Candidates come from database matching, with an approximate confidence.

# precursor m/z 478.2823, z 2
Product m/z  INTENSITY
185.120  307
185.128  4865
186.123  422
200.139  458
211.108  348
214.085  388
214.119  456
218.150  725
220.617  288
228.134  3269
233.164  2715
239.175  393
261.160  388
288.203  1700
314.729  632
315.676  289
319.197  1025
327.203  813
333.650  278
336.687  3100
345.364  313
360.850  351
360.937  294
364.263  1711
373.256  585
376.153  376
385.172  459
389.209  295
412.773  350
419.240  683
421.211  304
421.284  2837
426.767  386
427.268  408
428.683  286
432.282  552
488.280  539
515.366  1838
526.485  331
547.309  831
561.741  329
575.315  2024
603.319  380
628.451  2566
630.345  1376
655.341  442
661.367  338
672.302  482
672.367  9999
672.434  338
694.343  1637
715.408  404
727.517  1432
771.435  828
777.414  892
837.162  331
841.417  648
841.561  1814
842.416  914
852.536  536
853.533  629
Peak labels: 288.203 y2 +LR; 488.280 y4 +AE; 575.315 y5 +S; 672.367 y6 +P; 336.687 y6^2; 771.435 y7 +V; 185.128 b2 +LA; 655.341 y6-NH3; 385.172 int PSAE
Shortlist:
1. LAVPSAELR (99%)
Modified residues: none
Molecular formula: C42H74N12O13
Backbone bonds with an ion: 5 of 8
Protein: MOSC domain-containing protein (CT1334, Q8KCS9)
Organism: Chlorobaculum tepidum
Residues whose order the peaks leave open: L1-A2, A6-E7, L8-R9
Likely interfering peptide: LFM(+15.99)DITAK (2+, m/z 477.75): 218.150 y2; 261.160 b2; 319.197 y3; 432.282 y4; 547.309 y5; 694.343 y6; 841.417 y7

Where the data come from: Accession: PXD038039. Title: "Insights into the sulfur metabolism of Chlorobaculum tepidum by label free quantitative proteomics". Taxon: Chlorobaculum tepidum TLS. The peptides come from proteins digested with trypsin. Peptide fragmentation: HCD.